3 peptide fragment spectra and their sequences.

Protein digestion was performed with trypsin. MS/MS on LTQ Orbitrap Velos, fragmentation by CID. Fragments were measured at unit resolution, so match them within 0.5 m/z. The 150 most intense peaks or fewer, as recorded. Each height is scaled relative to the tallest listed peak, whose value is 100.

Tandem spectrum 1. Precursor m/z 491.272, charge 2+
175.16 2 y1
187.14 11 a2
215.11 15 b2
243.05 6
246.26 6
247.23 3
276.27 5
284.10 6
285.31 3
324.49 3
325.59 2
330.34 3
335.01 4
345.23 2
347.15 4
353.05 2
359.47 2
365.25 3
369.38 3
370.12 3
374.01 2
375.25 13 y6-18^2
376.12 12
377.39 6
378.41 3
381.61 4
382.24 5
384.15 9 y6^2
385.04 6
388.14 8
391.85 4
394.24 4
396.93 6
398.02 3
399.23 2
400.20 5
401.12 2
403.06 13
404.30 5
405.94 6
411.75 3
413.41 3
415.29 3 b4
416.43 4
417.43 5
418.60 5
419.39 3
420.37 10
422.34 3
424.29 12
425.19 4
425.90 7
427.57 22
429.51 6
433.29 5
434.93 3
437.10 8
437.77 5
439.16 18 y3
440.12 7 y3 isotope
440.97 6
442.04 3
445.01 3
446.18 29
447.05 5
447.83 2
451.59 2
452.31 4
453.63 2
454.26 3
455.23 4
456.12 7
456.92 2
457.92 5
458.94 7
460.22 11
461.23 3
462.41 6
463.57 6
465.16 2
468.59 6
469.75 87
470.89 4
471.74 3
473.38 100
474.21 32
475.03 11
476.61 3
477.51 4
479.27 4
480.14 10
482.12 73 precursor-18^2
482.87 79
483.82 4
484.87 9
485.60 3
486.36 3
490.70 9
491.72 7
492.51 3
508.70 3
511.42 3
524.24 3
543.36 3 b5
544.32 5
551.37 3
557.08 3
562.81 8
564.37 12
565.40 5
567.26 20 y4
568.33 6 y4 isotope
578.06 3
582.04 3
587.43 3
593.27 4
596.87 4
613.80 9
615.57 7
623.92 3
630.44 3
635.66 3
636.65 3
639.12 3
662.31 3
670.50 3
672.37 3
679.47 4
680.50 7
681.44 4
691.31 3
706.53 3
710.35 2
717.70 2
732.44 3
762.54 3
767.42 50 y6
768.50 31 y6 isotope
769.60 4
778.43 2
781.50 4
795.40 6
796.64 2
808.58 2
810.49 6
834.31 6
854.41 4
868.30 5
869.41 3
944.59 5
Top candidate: LTSLQYTR
Estimated confidence: 98%
Next best: none found
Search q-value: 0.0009

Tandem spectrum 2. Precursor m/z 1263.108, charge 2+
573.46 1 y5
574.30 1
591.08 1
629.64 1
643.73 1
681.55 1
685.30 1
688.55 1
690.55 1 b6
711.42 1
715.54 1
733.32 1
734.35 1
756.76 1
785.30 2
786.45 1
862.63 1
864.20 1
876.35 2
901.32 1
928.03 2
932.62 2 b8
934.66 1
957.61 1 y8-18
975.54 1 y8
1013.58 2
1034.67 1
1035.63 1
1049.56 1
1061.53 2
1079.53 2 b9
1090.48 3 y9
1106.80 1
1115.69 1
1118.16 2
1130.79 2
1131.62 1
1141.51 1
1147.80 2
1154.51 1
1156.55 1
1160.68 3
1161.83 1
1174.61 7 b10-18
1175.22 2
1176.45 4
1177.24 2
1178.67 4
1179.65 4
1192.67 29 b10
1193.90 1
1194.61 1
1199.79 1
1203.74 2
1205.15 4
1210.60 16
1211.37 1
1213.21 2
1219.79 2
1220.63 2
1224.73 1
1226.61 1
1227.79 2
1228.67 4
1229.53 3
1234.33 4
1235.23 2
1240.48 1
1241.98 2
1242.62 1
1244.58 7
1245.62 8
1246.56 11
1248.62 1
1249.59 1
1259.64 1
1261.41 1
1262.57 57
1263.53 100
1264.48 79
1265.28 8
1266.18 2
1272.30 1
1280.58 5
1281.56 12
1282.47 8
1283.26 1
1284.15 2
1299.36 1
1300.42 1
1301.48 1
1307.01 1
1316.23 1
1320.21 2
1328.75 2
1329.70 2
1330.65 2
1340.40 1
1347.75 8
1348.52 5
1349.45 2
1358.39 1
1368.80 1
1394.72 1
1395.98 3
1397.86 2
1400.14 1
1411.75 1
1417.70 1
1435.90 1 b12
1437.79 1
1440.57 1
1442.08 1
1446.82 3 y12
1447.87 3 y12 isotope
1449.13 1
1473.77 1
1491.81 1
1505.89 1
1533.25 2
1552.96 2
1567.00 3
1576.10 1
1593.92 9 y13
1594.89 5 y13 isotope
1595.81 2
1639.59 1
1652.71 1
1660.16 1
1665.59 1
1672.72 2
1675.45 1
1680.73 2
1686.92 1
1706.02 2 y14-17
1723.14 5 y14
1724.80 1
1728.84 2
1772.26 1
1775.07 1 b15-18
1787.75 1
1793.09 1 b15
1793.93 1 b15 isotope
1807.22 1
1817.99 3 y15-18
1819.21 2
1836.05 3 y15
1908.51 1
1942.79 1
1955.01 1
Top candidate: FTLEQALEFIQDDELC[+57.0215]EVTPK
Estimated confidence: 99%
Next best: none found
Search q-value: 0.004

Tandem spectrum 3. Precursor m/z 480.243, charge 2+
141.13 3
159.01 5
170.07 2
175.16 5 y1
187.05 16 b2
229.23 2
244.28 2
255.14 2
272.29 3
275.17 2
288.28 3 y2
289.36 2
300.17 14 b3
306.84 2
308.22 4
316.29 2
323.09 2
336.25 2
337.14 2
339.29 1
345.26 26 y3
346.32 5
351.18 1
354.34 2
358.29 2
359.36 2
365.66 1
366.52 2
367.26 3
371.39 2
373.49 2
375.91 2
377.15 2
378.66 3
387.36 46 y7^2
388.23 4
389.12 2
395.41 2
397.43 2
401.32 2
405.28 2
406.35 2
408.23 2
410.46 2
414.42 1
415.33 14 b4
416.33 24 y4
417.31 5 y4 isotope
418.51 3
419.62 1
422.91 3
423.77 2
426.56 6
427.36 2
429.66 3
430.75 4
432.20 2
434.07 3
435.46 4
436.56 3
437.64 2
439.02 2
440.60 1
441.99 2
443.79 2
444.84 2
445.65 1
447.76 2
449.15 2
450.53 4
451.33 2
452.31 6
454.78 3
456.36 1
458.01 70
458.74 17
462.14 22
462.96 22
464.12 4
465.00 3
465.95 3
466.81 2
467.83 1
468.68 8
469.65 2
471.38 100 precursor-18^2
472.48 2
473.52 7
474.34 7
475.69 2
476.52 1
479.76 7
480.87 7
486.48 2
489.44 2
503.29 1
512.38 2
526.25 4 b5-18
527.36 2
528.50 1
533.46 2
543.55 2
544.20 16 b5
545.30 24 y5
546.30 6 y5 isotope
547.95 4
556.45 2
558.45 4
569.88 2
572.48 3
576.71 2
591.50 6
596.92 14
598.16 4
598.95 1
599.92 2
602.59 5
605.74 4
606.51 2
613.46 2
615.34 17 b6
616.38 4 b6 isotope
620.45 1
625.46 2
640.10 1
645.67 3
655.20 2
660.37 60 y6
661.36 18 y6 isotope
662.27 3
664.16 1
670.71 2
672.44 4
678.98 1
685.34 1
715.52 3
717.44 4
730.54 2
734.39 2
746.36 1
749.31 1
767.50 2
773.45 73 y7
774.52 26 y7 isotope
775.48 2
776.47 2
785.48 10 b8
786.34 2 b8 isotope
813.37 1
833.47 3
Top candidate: GELDEAGLR
Estimated confidence: 99%
Next best: none found
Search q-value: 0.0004